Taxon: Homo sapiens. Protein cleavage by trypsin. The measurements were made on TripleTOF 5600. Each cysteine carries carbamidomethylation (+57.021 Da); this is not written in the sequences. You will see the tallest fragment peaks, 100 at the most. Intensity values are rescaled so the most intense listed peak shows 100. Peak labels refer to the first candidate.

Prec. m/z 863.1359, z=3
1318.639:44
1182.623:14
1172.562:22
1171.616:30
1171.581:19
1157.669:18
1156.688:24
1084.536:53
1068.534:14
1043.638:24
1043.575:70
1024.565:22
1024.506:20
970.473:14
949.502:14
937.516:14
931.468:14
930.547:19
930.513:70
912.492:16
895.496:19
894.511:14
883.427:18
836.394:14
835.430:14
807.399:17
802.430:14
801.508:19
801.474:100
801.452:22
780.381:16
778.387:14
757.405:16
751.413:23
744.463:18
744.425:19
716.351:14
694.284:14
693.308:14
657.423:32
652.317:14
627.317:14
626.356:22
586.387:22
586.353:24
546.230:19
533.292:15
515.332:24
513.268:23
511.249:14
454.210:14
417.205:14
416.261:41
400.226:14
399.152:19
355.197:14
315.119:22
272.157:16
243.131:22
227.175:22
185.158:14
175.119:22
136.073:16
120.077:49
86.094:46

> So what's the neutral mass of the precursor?
Computed: 2586.386 Da. Method: (m/z − 1.00728) × 3.

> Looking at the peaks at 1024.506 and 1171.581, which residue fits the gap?
The gap equals 147.075 and corresponds to phenylalanine (F), which has a residue mass of 147.068.

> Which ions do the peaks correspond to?
86.094 imm L/I | 175.119 y1 | 399.152 int. EPGD | 416.261 y3 | 515.332 y4 | 626.356 b6 | 744.425 y7 | 801.452 y8 | 912.492 y9-H2O | 930.513 y9 | 1024.506 b10 | 1043.575 y10 | 1156.688 y11 | 1171.581 b11 | 1318.639 b12

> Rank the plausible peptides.
* IVVQGEPGDEFFIILEGSAAVLQR, probability 99%

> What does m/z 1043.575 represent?
Peak at m/z 1043.575, assigned y10: the last 10 residues (LEGSAAVLQR), charge 1+.

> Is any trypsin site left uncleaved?
No site was missed.

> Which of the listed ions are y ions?
y1, y3, y4, y7, y8, y9, y10 and y11.

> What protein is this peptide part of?
cAMP-dependent protein kinase type I-alpha regulatory subunit (PRKAR1A, P10644), residues 282 to 305.